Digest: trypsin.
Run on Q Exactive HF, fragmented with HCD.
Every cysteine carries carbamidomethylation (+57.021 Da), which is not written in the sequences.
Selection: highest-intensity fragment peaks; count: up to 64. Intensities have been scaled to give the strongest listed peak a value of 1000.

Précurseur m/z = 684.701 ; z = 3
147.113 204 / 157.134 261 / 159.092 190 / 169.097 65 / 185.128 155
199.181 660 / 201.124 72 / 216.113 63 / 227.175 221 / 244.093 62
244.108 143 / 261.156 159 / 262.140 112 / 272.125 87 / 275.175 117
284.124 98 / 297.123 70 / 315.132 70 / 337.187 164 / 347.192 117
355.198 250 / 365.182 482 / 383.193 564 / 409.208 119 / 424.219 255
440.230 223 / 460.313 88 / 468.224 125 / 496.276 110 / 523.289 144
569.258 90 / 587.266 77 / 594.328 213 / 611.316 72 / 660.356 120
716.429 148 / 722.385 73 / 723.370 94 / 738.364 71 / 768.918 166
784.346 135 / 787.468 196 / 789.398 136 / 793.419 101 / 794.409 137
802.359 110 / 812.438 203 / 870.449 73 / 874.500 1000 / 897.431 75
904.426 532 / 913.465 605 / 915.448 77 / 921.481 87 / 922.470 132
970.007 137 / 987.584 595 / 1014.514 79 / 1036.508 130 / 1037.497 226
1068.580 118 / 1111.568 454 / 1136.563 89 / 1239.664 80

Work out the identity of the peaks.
[(147.11, "y1"), (262.14, "y2"), (409.21, "y3"), (738.36, "y6"), (1014.51, "y8"), (1111.57, "y9"), (1239.66, "y10"), (768.92, "y13^2"), (812.44, "y14^2"), (913.47, "y16^2"), (970.01, "y17^2"), (227.18, "b2"), (199.18, "a2"), (272.13, "internal SPS")]

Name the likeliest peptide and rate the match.
LLSDSPSLKPYLSEIFDK, probability 0.99

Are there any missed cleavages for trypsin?
No.

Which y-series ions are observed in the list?
y1, y2, y3, y6, y8, y9, y10, y13, y14, y16 and y17.

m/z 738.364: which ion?
At m/z 738.364 the ion is y6, which denotes the last 6 residues (SEIFDK), charge 1+.